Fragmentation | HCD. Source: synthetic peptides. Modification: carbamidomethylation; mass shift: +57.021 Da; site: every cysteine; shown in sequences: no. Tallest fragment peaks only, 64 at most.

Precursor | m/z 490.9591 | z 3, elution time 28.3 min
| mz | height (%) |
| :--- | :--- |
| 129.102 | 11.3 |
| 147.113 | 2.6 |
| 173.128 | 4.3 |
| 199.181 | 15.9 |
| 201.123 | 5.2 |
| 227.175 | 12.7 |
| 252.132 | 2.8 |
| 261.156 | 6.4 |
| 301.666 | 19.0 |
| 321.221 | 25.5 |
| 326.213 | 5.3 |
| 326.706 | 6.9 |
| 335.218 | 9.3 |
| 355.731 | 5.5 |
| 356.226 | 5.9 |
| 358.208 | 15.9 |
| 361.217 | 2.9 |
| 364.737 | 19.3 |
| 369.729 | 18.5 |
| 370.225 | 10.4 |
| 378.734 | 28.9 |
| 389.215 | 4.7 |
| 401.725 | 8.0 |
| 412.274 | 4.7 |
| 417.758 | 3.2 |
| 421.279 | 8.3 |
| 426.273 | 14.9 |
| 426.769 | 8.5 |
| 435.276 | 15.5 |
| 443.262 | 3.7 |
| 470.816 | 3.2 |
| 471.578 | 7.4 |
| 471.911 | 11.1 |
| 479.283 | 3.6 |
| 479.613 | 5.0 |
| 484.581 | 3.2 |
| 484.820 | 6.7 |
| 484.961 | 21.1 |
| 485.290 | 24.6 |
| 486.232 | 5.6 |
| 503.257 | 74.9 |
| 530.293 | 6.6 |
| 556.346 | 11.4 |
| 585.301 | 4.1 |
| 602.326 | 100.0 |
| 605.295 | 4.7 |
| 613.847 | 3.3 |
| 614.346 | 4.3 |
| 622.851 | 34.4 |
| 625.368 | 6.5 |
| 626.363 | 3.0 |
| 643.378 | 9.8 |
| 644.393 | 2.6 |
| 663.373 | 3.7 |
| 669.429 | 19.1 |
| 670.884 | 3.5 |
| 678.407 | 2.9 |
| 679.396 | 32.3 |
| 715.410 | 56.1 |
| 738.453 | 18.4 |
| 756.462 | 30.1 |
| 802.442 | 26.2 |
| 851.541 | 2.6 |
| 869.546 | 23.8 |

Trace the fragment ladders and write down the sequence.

The 3+ precursor at m/z 490.9591 corresponds to a neutral mass of 1469.855 Da.

For the y series, read from the C-terminus and start from water plus a proton (19.018):
y1 147.113: +128.095 = K
y2 261.156: +114.043 = N
y3 389.215: +128.059 = Q
y4 503.257: +114.042 = N
y5 602.326: +99.069 = V
y6 715.410: +113.084 = L/I
y7 802.442: +87.032 = S
What is left from the last y ion to MH+: 668.42 = a gap of unknown composition

b series, read from the N-terminus, beginning at a proton (1.007):
b2 227.175: +226.168 = a gap consistent with L/I + L/I
b? 556.346: +329.171 = a gap of unknown composition
b? 669.429: +113.083 = L/I
b? 756.462: +87.033 = S
b? 869.546: +113.084 = L/I

Result: [gap 226.168][gap 329.171]LSLVNQNK, incomplete where a mass is shown. Each L may be isoleucine.

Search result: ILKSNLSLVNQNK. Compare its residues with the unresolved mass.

226.168: IL, 226.168 by calculation
329.171: KSN, 329.170 by calculation
Peptide mass: 1469.857 Da (calculated).

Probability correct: 99%
Peaks accounted for:
m/z 147.113: y1
m/z 261.156: y2
m/z 389.215: y3
m/z 503.257: y4
m/z 252.132: y4++
m/z 602.326: y5
m/z 301.666: y5++
m/z 715.410: y6
m/z 358.208: y6++
m/z 802.442: y7
m/z 401.725: y7++
m/z 622.851: y11++
m/z 679.396: y12++
m/z 227.175: b2
m/z 556.346: b5
m/z 669.429: b6
m/z 335.218: b6++
m/z 756.462: b7
m/z 378.734: b7++
m/z 869.546: b8
m/z 435.276: b8++
m/z 129.102: y1-H2O
m/z 486.232: y4-NH3
m/z 585.301: y5-NH3
m/z 613.847: y11-H2O++
m/z 670.884: y12-NH3++
m/z 326.213: b6-H2O++
m/z 326.706: b6-NH3++
m/z 738.453: b7-H2O
m/z 369.729: b7-H2O++
m/z 370.225: b7-NH3++
m/z 851.541: b8-H2O
m/z 426.273: b8-H2O++
m/z 199.181: a2
m/z 484.961: parent-H2O+++
m/z 173.128: int. LS-CO
m/z 201.123: int. LS
m/z 443.262: int. LKSN
m/z 614.346: y11-H2O++ iso1